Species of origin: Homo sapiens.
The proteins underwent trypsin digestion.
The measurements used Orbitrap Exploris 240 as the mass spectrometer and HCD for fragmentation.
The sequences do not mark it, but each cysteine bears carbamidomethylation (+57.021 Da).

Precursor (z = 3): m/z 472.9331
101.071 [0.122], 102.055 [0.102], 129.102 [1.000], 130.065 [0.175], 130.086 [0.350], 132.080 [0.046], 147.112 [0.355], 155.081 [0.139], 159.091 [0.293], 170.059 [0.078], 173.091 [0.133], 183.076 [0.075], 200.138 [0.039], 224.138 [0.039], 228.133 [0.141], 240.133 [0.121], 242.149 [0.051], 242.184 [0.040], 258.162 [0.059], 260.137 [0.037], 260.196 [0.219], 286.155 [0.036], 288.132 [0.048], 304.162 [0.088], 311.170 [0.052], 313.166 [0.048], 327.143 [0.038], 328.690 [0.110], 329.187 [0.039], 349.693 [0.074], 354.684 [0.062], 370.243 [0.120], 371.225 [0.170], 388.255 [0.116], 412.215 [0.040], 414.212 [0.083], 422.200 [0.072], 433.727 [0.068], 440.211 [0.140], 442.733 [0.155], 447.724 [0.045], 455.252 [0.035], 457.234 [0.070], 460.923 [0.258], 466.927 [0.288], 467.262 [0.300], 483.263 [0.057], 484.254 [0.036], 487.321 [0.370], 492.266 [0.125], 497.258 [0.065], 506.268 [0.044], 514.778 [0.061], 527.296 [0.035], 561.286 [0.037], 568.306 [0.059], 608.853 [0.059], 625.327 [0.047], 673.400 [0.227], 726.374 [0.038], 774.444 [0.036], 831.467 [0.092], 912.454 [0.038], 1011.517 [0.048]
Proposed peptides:
  EAKEKGTWVQLK	0.99
Protein: Large ribosomal subunit protein eL21 (RPL21, P46778)
Protein positions: 118-129
Species: Homo sapiens
Assignments: 147.11 = y1; 260.20 = y2; 388.26 = y3; 487.32 = y4; 673.40 = y5; 774.44 = y6; 831.47 = y7; 608.85 = y10++; 129.10 = y1-H2O; 130.09 = y1-NH3; 242.18 = y2-H2O; 370.24 = y3-H2O; 371.23 = y3-NH3; 328.69 = y5-NH3++; 183.08 = b2-H2O; 311.17 = b3-H2O; 440.21 = b4-H2O; 568.31 = b5-H2O; 625.33 = b6-H2O; 313.17 = b6-H2O++; 726.37 = b7-H2O; 912.45 = b8-H2O; 1011.52 = b9-H2O; 506.27 = b9-H2O++; 102.06 = a1; 173.09 = a2; 466.93 = p-H2O+++; 200.14 = AK internal; 228.13 = VQ internal; 242.15 = QL internal; 260.14 = TW-CO internal; 286.16 = WV internal; 288.13 = TW internal; 414.21 = WVQ internal; 527.30 = WVQL internal; 101.07 = imm(Q); 159.09 = imm(W); 467.26 = p-H2O+++ isotope